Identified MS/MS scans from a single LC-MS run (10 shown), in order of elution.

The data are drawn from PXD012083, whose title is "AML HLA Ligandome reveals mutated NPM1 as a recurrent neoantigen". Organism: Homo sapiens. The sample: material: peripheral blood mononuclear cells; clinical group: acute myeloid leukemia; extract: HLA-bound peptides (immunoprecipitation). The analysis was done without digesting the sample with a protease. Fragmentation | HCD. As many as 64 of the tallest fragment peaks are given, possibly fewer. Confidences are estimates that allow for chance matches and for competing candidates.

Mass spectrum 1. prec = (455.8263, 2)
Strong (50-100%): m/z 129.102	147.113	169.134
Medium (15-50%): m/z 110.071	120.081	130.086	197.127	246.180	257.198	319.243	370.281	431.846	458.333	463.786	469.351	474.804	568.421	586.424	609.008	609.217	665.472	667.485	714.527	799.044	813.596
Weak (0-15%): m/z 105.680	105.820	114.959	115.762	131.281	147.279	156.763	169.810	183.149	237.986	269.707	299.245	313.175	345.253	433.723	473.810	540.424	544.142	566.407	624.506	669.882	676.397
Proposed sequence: PVKKLVVK
Chance of being right: 99%
Mods: none; Molecular formula: C44H83N11O9; Bond coverage: 7 of 7
Fragment assignments: 129.102 y_1-H2O, 169.134 a_2, 147.113 y_1, 714.527 y_6, 130.086 y_1-NH3, 197.127 b_2, 246.180 y_2, 813.596 y_7, 469.351 internal VKKL, 370.281 internal KKL, 586.424 y_5, 665.472 b_6, 458.333 y_4, 257.198 internal KK, 566.407 b_5, 345.253 y_3

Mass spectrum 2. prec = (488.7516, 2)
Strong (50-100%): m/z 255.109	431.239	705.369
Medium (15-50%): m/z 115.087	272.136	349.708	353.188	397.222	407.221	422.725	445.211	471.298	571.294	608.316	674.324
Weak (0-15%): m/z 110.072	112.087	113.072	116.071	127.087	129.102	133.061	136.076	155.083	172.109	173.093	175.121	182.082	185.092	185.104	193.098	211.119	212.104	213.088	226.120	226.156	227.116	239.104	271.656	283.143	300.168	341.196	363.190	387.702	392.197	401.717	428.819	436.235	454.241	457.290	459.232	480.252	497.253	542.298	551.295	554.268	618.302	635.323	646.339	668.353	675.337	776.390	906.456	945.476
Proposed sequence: DRGPAGPPGGP-[Amidated]
Chance of being right: 99%
Mods: amidation on the C-terminus; Molecular formula: C41H65N15O13; Bond coverage: 7 of 10
Fragment assignments: 255.109 b_2-NH3, 705.369 y_9, 431.239 y_10²⁺, 272.136 b_2, 422.725 y_10-NH3²⁺, 115.087 y_1, 554.268 b_6, 172.109 y_2, 551.295 y_7, 112.087 Imm-R-NH3, 480.252 y_6, 226.120 internal GPA, 155.083 internal GP, 127.087 internal GP-CO, 211.119 y_3-H2O, 283.143 internal GPAG, 212.104 internal PGG

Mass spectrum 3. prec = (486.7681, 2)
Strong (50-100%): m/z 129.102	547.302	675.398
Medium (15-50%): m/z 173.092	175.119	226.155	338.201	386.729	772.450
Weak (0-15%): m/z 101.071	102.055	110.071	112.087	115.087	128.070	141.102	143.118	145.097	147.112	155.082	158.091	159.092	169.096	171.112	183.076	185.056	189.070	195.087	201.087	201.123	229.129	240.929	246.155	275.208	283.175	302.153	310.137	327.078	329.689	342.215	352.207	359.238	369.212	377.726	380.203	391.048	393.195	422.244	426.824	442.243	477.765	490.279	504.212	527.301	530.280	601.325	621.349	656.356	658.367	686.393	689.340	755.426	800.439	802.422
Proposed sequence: EAPKGMLAR
Chance of being right: 99%
Mods: none; Molecular formula: C41H73N13O12S; Bond coverage: 8 of 8
Fragment assignments: 547.302 y_5, 675.398 y_6, 772.450 y_7, 173.092 a_2, 386.729 y_7²⁺, 226.155 internal PK, 338.201 y_6²⁺, 175.119 y_1, 102.055 a_1, 490.279 y_4, 359.238 y_3, 229.129 y_2-NH3, 329.689 y_6-NH3²⁺, 422.244 y_8²⁺, 658.367 y_6-NH3, 141.102 internal AP-CO, 201.087 b_2, 183.076 b_2-H2O, 477.765 p-H2O²⁺, 246.155 y_2, 302.153 internal GML, 755.426 y_7-NH3, 158.091 y_1-NH3, 283.175 internal PKG, 530.280 y_5-NH3, 169.096 internal AP, 112.087 Imm-R-NH3, 342.215 y_3-NH3, 527.301 internal PKGML, 189.070 internal GM

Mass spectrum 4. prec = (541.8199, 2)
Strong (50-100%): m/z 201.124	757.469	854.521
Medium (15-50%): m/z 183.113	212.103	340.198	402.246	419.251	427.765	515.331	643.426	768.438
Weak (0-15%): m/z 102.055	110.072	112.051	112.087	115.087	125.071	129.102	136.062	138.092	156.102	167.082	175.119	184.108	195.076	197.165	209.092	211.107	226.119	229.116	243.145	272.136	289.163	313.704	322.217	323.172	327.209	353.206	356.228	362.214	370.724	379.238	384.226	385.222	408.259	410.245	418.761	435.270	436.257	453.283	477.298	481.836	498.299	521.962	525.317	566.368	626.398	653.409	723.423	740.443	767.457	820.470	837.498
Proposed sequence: EVPNKIINR
Chance of being right: 99%
Mods: none; Molecular formula: C47H83N15O14; Bond coverage: 8 of 8
Fragment assignments: 854.521 y_7, 201.124 a_2, 757.469 y_6, 515.331 y_4, 643.426 y_5, 427.765 y_7²⁺, 402.246 y_3, 212.103 internal PN, 419.251 y_7-NH3²⁺, 340.198 internal PNK, 379.238 y_6²⁺, 175.119 y_1, 837.498 y_7-NH3, 453.283 internal PNKI, 740.443 y_6-NH3, 184.108 internal PN-CO, 243.145 internal NK, 289.163 y_2, 102.055 a_1, 229.116 b_2, 272.136 y_2-NH3, 322.217 y_5²⁺, 370.724 y_6-NH3²⁺, 626.398 y_5-NH3, 566.368 internal PNKII, 211.107 b_2-H2O, 385.222 y_3-NH3, 356.228 internal NKI, 498.299 y_4-NH3, 313.704 y_5-NH3²⁺, 112.087 Imm-R-NH3, 477.298 y_8²⁺

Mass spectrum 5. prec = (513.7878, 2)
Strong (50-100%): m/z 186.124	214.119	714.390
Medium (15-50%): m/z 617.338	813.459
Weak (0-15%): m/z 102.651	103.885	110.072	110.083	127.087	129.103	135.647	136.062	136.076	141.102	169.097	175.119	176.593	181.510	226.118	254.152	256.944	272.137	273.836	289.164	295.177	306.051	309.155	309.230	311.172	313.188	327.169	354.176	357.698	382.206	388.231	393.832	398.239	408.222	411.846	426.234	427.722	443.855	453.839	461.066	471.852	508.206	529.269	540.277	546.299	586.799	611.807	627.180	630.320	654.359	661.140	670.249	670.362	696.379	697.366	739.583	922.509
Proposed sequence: NVVPAGTVNR
Chance of being right: 99%
Mods: none; Molecular formula: C43H75N15O14; Bond coverage: 7 of 9
Fragment assignments: 714.390 y_7, 186.124 a_2, 214.119 b_2, 617.338 y_6, 813.459 y_8, 357.698 y_7²⁺, 546.299 y_5, 169.097 internal PA, 313.188 b_3, 141.102 internal PA-CO, 697.366 y_7-NH3, 175.119 y_1, 696.379 y_7-H2O, 327.169 internal PAGT, 272.137 y_2-NH3, 226.118 internal PAG, 388.231 y_3, 540.277 internal PAGTVN, 295.177 b_3-H2O, 426.234 internal PAGTV, 289.164 y_2, 529.269 y_5-NH3

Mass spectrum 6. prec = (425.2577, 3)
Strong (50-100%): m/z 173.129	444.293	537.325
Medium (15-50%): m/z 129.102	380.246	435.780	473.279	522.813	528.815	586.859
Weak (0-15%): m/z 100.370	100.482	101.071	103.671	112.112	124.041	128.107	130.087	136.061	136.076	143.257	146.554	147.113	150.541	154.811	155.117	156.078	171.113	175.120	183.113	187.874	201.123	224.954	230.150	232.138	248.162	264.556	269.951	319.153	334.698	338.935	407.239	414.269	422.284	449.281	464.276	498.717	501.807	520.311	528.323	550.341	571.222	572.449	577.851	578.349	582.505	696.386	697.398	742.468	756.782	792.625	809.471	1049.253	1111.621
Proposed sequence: TVADTRRLITK
Chance of being right: 99%
Mods: none; Molecular formula: C54H100N18O17; Bond coverage: 6 of 10
Fragment assignments: 173.129 a_2, 537.325 y_9²⁺, 444.293 y_7²⁺, 586.859 y_10²⁺, 435.780 y_7-NH3²⁺, 528.815 y_9-NH3²⁺, 129.102 y_1-H2O, 578.349 y_10-NH3²⁺, 201.123 b_2, 248.162 y_2, 147.113 y_1, 130.087 y_1-NH3, 501.807 y_8²⁺, 528.323 y_9-H2O²⁺, 230.150 y_2-H2O, 577.851 y_10-H2O²⁺, 183.113 b_2-H2O, 171.113 internal VA

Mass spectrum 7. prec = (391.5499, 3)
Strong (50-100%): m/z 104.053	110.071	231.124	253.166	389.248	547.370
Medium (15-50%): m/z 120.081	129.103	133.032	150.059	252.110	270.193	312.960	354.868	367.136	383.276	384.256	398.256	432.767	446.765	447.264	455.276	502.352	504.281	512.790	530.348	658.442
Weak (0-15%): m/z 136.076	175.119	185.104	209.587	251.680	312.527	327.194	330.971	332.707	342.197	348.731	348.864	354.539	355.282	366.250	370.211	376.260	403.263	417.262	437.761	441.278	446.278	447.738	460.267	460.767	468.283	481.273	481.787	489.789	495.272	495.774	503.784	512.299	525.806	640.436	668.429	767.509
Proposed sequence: IRIFKHNNM
Chance of being right: 99%
Mods: none; Molecular formula: C52H85N17O12S; Bond coverage: 7 of 8
Fragment assignments: 110.071 Imm-H, 389.248 b_6-H2O²⁺, 104.053 Imm-M, 253.166 b_2-NH3, 658.442 b_5, 270.193 b_2, 455.276 b_7²⁺, 150.059 y_1, 120.081 Imm-F, 447.264 b_7-NH3²⁺+i, 383.276 b_3, 446.765 b_7-NH3²⁺, 252.110 internal HN, 502.352 a_4, 398.256 b_6²⁺, 530.348 b_4, 366.250 b_3-NH3, 355.282 a_3, 503.784 b_8-NH3²⁺, 512.299 b_8²⁺, 417.262 internal RIF, 640.436 b_5-H2O

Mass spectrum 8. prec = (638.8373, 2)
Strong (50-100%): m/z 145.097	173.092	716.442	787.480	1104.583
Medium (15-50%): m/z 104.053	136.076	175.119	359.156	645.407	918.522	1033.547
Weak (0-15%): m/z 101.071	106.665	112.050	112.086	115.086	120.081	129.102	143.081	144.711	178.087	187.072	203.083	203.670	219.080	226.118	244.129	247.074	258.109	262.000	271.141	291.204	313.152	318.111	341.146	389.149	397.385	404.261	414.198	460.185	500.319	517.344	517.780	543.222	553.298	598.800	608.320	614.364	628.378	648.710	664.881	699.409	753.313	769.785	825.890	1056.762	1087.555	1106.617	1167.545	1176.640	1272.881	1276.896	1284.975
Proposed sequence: TAADMAAQITKR
Chance of being right: 99%
Mods: none; Molecular formula: C52H93N17O18S; Bond coverage: 9 of 11
Fragment assignments: 173.092 b_2, 787.480 y_7, 145.097 a_2, 716.442 y_6, 1104.583 y_10, 1033.547 y_9, 918.522 y_8, 359.156 b_4, 645.407 y_5, 175.119 y_1, 104.053 Imm-M, 258.109 internal AAD, 318.111 internal ADM, 244.129 b_3, 404.261 y_3, 517.344 y_4, 389.149 internal AADM, 628.378 y_5-NH3, 203.083 internal MA, 247.074 internal DM, 115.086 internal AA-CO, 1087.555 y_10-NH3, 271.141 internal AAQ, 500.319 y_4-NH3, 219.080 internal DM-CO, 101.071 Imm-Q, 112.086 Imm-R-NH3, 543.222 b_6-H2O, 143.081 internal AA, 699.409 y_6-NH3, 226.118 b_3-H2O, 187.072 internal AD, 341.146 b_4-H2O

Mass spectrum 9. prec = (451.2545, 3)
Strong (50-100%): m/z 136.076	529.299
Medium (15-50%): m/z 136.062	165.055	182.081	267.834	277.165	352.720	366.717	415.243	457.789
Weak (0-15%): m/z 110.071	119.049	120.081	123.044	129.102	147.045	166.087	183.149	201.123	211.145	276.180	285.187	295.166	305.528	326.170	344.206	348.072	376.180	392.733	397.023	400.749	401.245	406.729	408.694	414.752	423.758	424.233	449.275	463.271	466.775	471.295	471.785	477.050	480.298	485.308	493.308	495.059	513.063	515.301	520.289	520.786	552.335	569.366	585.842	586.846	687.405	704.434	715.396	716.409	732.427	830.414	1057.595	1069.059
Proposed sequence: RRAKGYPIDLY
Chance of being right: 99%
Mods: none; Molecular formula: C62H98N18O16; Bond coverage: 6 of 10
Fragment assignments: 529.299 b_9²⁺, 136.076 Imm-Y, 182.081 y_1, 415.243 b_7²⁺, 366.717 b_6²⁺, 715.396 b_6-NH3, 520.786 b_9-NH3²⁺, 471.785 b_8²⁺, 183.149 internal PI-CO, 326.170 internal PID, 295.166 y_2, 406.729 b_7-NH3²⁺, 732.427 b_6, 211.145 internal PI, 585.842 b_10²⁺, 276.180 b_5-H2O²⁺, 704.434 a_6, 285.187 b_5²⁺, 463.271 b_8-NH3²⁺, 569.366 b_5, 1057.595 b_9, 520.289 b_9-H2O²⁺, 552.335 b_5-NH3

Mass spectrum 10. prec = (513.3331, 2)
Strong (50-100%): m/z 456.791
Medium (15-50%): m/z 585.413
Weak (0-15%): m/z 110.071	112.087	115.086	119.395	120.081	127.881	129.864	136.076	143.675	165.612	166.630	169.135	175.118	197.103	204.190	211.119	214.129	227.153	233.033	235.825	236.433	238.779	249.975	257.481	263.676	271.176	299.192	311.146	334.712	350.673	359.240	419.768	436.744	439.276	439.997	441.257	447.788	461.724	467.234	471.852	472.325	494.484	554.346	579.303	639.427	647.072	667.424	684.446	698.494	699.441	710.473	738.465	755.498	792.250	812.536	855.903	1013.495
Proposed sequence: GRNILLARL
Chance of being right: 99%
Mods: none; Molecular formula: C45H84N16O11; Bond coverage: 7 of 8
Fragment assignments: 585.413 y_5, 197.103 b_2-NH3, 554.346 b_5, 441.257 b_4, 472.325 y_4, 812.536 y_7, 311.146 b_3-NH3, 738.465 b_7, 214.129 b_2, 271.176 y_2-NH3, 667.424 b_6, 698.494 y_6, 112.087 Imm-R-NH3, 710.473 a_7, 439.276 b_8-NH3²⁺, 447.788 b_8²⁺, 639.427 a_6, 359.240 y_3